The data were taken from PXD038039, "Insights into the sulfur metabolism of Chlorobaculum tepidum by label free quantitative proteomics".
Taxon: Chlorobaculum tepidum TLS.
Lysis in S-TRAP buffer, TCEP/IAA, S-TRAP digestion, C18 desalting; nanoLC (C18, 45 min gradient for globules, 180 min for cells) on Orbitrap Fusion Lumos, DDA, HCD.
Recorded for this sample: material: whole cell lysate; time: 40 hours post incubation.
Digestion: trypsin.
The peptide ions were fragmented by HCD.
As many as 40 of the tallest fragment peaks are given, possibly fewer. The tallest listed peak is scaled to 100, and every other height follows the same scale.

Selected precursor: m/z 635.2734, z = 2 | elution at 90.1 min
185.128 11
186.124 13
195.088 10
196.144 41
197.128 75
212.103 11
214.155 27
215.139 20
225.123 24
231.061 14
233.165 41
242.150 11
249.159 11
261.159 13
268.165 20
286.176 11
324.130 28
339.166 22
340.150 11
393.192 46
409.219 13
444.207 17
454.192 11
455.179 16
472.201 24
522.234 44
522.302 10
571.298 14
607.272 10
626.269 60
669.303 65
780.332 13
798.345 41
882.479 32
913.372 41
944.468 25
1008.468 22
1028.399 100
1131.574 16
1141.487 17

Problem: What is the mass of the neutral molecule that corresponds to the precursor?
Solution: The expression (m/z − 1.00728) × 2 evaluates to 1268.532 Da.

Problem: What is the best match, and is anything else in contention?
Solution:
* QLDDEFESMR	99%

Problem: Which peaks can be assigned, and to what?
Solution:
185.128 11 none
186.124 13 none
195.088 10 none
196.144 41 none
197.128 75 none
212.103 11 none
214.155 27 a2
215.139 20 none
225.123 24 b2-NH3
231.061 14 internal DD
233.165 41 none
242.150 11 b2
249.159 11 none
261.159 13 none
268.165 20 none
286.176 11 none
324.130 28 none
339.166 22 b3-H2O
340.150 11 b3-NH3
393.192 46 y3
409.219 13 none
444.207 17 a4
454.192 11 b4-H2O
455.179 16 b4-NH3
472.201 24 b4
522.234 44 y4
522.302 10 none
571.298 14 none
607.272 10 none
626.269 60 p-H2O(2+)
669.303 65 y5
780.332 13 y6-H2O
798.345 41 y6
882.479 32 none
913.372 41 y7
944.468 25 none
1008.468 22 none
1028.399 100 y8
1131.574 16 none
1141.487 17 y9